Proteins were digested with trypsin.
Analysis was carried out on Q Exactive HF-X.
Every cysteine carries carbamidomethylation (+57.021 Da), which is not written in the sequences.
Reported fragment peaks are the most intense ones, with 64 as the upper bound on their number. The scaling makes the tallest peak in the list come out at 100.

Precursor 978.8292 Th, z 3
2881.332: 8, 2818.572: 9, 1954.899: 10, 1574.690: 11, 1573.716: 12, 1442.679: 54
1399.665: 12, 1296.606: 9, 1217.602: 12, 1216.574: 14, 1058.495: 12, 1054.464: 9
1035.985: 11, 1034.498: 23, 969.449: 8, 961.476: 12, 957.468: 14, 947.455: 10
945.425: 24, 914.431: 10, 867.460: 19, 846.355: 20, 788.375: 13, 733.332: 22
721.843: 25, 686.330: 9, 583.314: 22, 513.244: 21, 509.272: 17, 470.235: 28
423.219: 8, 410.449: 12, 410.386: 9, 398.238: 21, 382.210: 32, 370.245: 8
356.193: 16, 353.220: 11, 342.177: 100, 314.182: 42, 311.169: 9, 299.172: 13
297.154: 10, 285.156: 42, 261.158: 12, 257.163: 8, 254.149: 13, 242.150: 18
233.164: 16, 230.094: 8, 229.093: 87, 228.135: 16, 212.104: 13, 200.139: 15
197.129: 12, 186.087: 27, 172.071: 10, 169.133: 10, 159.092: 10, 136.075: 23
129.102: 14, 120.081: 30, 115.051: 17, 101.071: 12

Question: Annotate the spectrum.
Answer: {"y5": 686.330, "y6 +C": 846.355, "y7 +V": 945.425, "y8 +I": 1058.495, "y10 +GT": 1216.574, "y12 +PE": 1442.679, "y12++": 721.843, "y13 +M": 1573.716, "y17": 1954.899, "y18++ +L": 1034.498, "b1 +(carb)-A": 115.051, "b2 +N": 229.093, "b3 +L": 342.177, "b4 +Q": 470.235, "b5 +I": 583.314, "b8 +GNI": 867.460, "y1-H2O": 129.102, "y4-NH3": 509.272, "y17-NH3++": 969.449, "a3": 314.182, "int. PV-CO": 169.133, "int. GN": 172.071, "int. GQ": 186.087, "int. PV": 197.129, "int. NL-CO": 200.139, "int. NL": 228.135, "int. LQ": 242.150, "int. PVG": 254.149, "int. IGN": 285.156, "int. QIG": 299.172, "int. NLQ": 356.193, "int. PVGQ": 382.210, "int. IGNI": 398.238, "int. PVGQM": 513.244, "immonium Q": 101.071}

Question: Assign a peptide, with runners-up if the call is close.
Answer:
1. (carb)-ANLQIGNILPVGQMPEGTIVCCLEHK (highly likely)

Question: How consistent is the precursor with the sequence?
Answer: Against the calculated m/z of 978.8260, the error is +3.3 ppm.

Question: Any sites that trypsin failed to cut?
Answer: No missed sites.

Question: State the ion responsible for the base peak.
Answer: Peak m/z 342.177 -> b3: the first 3 residues (ANL), charge 1+.

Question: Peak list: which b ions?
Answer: b1, b2, b3, b4, b5 and b8.